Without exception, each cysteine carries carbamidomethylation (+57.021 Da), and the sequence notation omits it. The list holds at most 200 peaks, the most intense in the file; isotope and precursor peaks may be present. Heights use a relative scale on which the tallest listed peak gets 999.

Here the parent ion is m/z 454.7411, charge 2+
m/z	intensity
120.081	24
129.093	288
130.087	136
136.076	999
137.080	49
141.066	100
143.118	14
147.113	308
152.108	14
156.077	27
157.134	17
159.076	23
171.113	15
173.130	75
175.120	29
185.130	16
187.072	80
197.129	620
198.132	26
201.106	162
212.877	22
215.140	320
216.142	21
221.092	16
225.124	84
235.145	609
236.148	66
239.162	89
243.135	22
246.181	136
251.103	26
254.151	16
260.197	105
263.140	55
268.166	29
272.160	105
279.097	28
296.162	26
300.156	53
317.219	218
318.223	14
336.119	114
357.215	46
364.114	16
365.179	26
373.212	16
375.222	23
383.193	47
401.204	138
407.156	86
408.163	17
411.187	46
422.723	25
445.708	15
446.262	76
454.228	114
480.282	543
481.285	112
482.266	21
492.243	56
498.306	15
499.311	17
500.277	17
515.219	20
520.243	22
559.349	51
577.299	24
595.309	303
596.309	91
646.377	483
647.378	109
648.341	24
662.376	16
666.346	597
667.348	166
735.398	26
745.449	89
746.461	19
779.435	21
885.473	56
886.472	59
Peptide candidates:
  ELADYGLK (secure)
Modifications: none; Monoisotopic mass: 907.4651 Da; Share of listed intensity explained: 54%; Bond coverage: 7 of 7; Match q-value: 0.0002; Species: Brucella abortus
Assignments:
y1-NH3	130.087
immonium Y	136.076
immonium Y isotope	137.080
internal GL-CO	143.118
y1	147.113
internal LA-CO	157.134
internal AD-CO	159.076
internal GL	171.113
internal LA	185.130
internal AD	187.072
a2	215.140
a2 isotope	216.142
internal YG	221.092
b2-H2O	225.124
b2	243.135
internal DY-CO	251.103
y2	260.197
internal DY	279.097
b3-H2O	296.162
internal LAD	300.156
y3	317.219
y3 isotope	318.223
internal DYG	336.119
internal ADYG	407.156
internal ADYG isotope	408.163
b4-H2O	411.187
y4	480.282
y4 isotope	481.285
y5-H2O	577.299
y5	595.309
y5 isotope	596.309
y6-H2O	648.341
y6	666.346
y6 isotope	667.348
y7	779.435
Apparently also in the isolation window: YVSLAEVK, charge 2, m/z 454.76; its peaks: y2 246.181, b2 263.140, y3 375.222, y4 446.262, y5 559.349, y6 646.377, y7 745.449

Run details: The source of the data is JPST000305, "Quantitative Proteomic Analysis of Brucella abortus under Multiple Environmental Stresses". In terms of species, the sample is from Brucella abortus. Brucella abortus was exposed for 3 h to seven single stresses (serum, nutrient starvation, acid/heat/salt/osmotic, peroxide/nitric oxide, oxygen deficiency, iron limitation, polymyxin B) and a combined multi-stress, then compared with a control grown in tryptic soy broth. Label-free proteomics quantified the proteome changes, with two biological and two technical replicates per condition. Sample details: strain: 104-M; material: cells. Digestion enzyme: trypsin. Spectra were acquired on Q Exactive.